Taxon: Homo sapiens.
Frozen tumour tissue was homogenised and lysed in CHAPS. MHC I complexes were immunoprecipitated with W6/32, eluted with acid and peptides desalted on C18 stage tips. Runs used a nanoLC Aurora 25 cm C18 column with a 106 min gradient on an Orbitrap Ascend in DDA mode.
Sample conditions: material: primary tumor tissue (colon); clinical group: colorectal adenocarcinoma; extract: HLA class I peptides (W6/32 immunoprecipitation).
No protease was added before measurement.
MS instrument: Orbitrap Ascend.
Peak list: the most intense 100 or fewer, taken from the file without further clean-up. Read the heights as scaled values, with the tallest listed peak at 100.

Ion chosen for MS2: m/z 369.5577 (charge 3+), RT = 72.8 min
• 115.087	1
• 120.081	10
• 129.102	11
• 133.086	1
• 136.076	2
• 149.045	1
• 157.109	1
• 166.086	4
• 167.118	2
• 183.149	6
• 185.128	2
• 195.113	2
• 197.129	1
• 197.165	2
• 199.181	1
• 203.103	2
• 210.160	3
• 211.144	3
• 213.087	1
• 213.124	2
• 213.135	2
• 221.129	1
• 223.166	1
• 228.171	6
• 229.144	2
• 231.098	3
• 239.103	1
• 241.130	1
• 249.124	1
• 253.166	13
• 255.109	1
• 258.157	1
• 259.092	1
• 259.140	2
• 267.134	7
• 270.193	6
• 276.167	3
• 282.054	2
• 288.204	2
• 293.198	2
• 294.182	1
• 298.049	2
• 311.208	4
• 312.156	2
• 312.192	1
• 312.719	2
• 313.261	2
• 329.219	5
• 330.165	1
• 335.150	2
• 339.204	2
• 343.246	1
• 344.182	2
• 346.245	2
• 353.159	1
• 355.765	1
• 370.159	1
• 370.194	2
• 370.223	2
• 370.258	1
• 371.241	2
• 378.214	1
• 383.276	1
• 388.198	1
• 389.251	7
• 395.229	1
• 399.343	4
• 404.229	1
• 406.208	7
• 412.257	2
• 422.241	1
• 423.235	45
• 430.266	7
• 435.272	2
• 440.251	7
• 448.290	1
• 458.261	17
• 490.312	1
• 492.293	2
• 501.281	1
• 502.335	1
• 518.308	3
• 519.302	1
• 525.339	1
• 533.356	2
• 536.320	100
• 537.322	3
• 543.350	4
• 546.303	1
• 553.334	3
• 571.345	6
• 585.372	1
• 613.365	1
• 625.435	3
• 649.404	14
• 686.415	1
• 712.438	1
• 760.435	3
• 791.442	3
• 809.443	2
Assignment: KVTELLRTF
Conf.: firm, 99%
From protein: Syntaxin-binding protein 2 (STXBP2, Q15833) | Protein positions: 302-310 | Taxon: Homo sapiens
Labelled peaks: 120.081: F immonium | 166.086: y1 | 203.103: TE-28 internal | 210.160: b2-18 | 211.144: b2-17 | 213.087: TE-18 internal | 228.171: b2 | 231.098: TE internal | 249.124: y2-18 | 258.157: RT internal | 267.134: y2 | 270.193: LR internal | 311.208: b3-18 | 312.156: VTE-18 internal | 312.192: b3-17 | 329.219: b3 | 330.165: VTE internal | 344.182: TEL internal | 371.241: LRT internal | 383.276: LLR internal | 406.208: y3-17 | 412.257: b7-17^2 | 423.235: y3 | 430.266: a4 | 440.251: y7^2 | 458.261: b4 | 518.308: y4-18 | 536.320: y4 | 537.322: y4 M+1 | 543.350: a5 | 553.334: b5-18 | 571.345: b5 | 649.404: y5 | 760.435: y6-18